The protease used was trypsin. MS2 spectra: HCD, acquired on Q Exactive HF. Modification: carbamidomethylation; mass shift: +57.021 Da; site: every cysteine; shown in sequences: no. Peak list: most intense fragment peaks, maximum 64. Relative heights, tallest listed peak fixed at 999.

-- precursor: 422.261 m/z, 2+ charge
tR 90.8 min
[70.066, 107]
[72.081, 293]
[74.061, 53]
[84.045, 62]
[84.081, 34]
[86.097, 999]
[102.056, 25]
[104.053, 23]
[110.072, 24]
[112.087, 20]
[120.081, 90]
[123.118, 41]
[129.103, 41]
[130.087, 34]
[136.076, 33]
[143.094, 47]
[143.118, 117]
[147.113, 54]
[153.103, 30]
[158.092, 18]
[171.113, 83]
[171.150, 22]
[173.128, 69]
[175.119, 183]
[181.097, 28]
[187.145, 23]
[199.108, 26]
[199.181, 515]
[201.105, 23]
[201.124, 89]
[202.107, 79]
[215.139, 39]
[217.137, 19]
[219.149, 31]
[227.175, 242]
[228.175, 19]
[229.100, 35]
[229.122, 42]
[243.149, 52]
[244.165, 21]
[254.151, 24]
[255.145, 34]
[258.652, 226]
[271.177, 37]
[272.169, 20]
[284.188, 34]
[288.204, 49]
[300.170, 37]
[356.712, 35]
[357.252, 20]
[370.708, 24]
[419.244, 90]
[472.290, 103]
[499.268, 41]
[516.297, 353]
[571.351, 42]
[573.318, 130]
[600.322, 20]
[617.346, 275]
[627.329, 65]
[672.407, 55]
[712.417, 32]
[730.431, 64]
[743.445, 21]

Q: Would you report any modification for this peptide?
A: No, none.

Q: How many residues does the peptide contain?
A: A total of 7 residues.

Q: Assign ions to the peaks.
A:
70.066 P immonium
74.061 T immonium
86.097 L/I immonium
104.053 M immonium
112.087 R-NH3 immonium
158.092 y1-NH3
171.113 TP-CO internal
175.119 y1
181.097 TP-H2O internal
187.145 LT-CO internal
199.108 TP internal
199.181 a2
201.105 PM-CO internal
215.139 LT internal
227.175 b2
229.100 PM internal
258.652 y4^2+
271.177 y2-NH3
288.204 y2
300.170 y5-H2O^2+
356.712 y6-H2O^2+
419.244 y3
499.268 y4-NH3
516.297 y4
600.322 y5-NH3
617.346 y5
712.417 y6-H2O
730.431 y6

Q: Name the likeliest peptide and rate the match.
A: LLTPMIR - secure

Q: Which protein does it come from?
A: NADH-ubiquinone oxidoreductase 75 kDa subunit, mitochondrial (nuo-5, Q9N4Y8, Caenorhabditis elegans), residues 305 to 311; it is shared, with other genes numbering 1.

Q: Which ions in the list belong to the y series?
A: y1, y2, y3, y4, y5 and y6.

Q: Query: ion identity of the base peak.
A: The peak at m/z 86.097 is the ion L/I immonium, which here means the immonium ion of leucine or isoleucine.

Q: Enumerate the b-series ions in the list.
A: b2.